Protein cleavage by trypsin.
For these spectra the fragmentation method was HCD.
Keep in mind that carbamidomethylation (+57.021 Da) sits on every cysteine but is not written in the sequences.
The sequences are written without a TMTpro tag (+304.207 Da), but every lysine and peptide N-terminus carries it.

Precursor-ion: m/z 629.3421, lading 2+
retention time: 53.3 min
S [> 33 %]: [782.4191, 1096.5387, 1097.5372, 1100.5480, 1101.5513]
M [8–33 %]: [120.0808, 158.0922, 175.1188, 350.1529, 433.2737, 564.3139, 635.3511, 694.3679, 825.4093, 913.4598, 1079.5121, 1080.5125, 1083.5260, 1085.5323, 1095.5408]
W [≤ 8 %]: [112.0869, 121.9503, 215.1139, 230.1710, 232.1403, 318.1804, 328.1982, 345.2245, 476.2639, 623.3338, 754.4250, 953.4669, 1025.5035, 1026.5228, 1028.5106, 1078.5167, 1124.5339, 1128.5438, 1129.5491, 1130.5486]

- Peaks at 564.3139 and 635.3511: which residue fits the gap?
  The gap amounts to 71.0372; the matching residue is alanine (A) at residue mass 71.0371.

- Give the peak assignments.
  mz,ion
175.1188,y1 +R
232.1403,y2 +G
345.2245,y3 +L
476.2639,y4 +M
623.3338,y5 +F
694.3679,y6 +A
825.4093,y7 +M
433.2737,b1 +Q
564.3139,b2 +M
635.3511,b3 +A
782.4191,b4 +F
913.4598,b5 +M
158.0922,y1-NH3
215.1139,y2-NH3
328.1982,y3-NH3
754.4250,a4
350.1529,int(MAF)
112.0869,Imm-R-NH3
120.0808,Imm-F

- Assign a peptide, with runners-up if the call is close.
  QMAFMLGR (almost certain)